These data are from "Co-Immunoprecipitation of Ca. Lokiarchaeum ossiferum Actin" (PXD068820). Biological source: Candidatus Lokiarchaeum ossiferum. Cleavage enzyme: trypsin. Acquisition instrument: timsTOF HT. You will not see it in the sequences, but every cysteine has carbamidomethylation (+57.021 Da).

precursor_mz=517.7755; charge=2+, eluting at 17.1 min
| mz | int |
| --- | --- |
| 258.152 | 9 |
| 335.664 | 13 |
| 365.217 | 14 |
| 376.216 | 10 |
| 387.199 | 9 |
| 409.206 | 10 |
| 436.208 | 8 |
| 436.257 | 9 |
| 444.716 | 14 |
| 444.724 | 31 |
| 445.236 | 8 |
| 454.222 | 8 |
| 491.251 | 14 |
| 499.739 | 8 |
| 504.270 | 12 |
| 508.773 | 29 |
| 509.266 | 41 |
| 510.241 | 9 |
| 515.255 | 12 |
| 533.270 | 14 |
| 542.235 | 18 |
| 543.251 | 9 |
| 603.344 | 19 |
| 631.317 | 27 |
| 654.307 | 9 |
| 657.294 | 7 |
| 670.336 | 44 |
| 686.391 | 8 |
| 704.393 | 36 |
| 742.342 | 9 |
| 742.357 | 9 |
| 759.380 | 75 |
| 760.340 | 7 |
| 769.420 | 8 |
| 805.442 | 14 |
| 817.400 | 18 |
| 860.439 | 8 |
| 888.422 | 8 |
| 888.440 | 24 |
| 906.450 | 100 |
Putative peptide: KFQEHFAK (prob. 99%)
Modifications: none | Calculated monoisotopic mass: 1033.5345 Da | Intensity explained: 68% | Bond coverage: 7 of 7 | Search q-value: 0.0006 | Protein match: 2-amino-3-ketobutyrate coenzyme A ligase (NEF87_000165, A0ABY6HKG1) | Protein's organism: Candidatus Lokiarchaeum
Peak identities: 335.664 b5++, 365.217 y3, 387.199 b3-NH3, 409.206 b6++, 436.208 b7-NH3++, 444.724 b7++, 508.773 parent-H2O++, 509.266 parent-NH3++, 515.255 b4-H2O, 533.270 b4, 542.235 FQEH internal, 631.317 y5, 670.336 b5, 742.357 y6-NH3, 759.380 y6, 817.400 b6, 860.439 a7, 888.440 b7, 906.450 y7